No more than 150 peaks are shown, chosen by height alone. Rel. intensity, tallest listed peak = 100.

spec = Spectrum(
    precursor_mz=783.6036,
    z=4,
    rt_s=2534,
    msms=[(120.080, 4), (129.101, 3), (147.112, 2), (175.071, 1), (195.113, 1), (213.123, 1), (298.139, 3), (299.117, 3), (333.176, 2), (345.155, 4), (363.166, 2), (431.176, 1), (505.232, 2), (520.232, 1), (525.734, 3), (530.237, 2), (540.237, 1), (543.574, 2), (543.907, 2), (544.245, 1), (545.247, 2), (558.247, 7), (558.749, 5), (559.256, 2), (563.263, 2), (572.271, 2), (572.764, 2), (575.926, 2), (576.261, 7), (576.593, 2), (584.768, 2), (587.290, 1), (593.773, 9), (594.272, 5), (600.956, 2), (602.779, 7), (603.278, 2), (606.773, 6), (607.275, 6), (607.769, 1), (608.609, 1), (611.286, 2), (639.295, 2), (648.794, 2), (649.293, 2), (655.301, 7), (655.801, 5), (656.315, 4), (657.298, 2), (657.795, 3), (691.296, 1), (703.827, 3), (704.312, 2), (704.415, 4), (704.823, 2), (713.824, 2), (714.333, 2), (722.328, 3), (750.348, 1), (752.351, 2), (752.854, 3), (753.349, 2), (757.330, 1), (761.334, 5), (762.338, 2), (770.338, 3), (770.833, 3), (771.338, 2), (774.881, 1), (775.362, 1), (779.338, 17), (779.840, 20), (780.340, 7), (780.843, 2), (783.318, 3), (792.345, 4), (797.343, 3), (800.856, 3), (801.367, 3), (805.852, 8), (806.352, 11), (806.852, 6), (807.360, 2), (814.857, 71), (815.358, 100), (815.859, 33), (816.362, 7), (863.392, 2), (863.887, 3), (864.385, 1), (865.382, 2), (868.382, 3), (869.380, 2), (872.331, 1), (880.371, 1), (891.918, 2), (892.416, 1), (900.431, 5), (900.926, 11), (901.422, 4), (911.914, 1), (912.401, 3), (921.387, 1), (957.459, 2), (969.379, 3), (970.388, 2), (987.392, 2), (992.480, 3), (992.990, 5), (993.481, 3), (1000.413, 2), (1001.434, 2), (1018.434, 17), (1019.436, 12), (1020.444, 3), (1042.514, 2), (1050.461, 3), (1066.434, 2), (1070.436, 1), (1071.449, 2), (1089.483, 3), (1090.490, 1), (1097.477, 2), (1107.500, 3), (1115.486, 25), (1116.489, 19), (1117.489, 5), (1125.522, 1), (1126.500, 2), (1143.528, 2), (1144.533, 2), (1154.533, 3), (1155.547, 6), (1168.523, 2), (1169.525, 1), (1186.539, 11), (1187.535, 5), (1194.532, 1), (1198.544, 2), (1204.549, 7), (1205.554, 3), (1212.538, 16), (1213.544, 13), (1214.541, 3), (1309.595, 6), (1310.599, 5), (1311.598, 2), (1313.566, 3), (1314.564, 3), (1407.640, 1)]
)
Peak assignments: [(147.112, "y1"), (333.176, "y3"), (505.232, "y5"), (576.261, "y6"), (691.296, "y7"), (792.345, "y8"), (921.387, "y9"), (1018.434, "y10"), (1115.486, "y11"), (558.247, "y11^2"), (1212.538, "y12"), (606.773, "y12^2"), (1309.595, "y13"), (655.301, "y13^2"), (703.827, "y14^2"), (752.351, "y15^2"), (704.823, "y27^4"), (431.176, "b4"), (761.334, "b7"), (779.338, "b14^2"), (814.857, "b15^2"), (543.574, "b15^3"), (863.392, "b16^2"), (575.926, "b16^3"), (911.914, "b17^2"), (129.101, "y1-H2O"), (1000.413, "y10-H2O"), (1097.477, "y11-H2O"), (1194.532, "y12-H2O"), (298.139, "b3-H2O"), (770.338, "b14-H2O^2"), (770.833, "b14-NH3^2"), (805.852, "b15-H2O^2"), (806.352, "b15-NH3^2"), (175.071, "a2"), (195.113, "internal PP"), (543.907, "b15^3 M+1"), (544.245, "b15^3 M+2"), (558.749, "y11^2 M+1"), (607.275, "y12^2 M+1"), (655.801, "y13^2 M+1"), (752.854, "y15^2 M+1"), (753.349, "y15^2 M+2"), (762.338, "b7 M+1"), (771.338, "b14-NH3^2 M+1"), (779.840, "b14^2 M+1"), (780.340, "b14^2 M+2"), (780.843, "b14^2 M+3"), (806.852, "b15-NH3^2 M+1"), (807.360, "b15-NH3^2 M+2"), (815.358, "b15^2 M+1"), (815.859, "b15^2 M+2"), (816.362, "b15^2 M+3"), (1019.436, "y10 M+1"), (1020.444, "y10 M+2"), (1116.489, "y11 M+1"), (1117.489, "y11 M+2"), (1213.544, "y12 M+1"), (1214.541, "y12 M+2"), (1310.599, "y13 M+1"), (1311.598, "y13 M+2")]
Proposed peptide: DSIDKSDPTRDPDDAPPPPPPETDAGDADK [very high, 99%]
Chemical formula: C130H199N35O55; Monoisotopic mass: 3130.3851 Da; Precursor error: +0.1 ppm; Matched intensity: 68%; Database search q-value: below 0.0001; Protein's organism: Pisum sativum; Observed mass: 3130.385 Da

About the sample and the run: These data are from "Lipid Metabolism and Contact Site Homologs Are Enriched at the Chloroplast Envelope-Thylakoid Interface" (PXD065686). The analysed material came from Lathyrus oleraceus. The proteins underwent trypsin digestion. Recorded on Orbitrap Eclipse.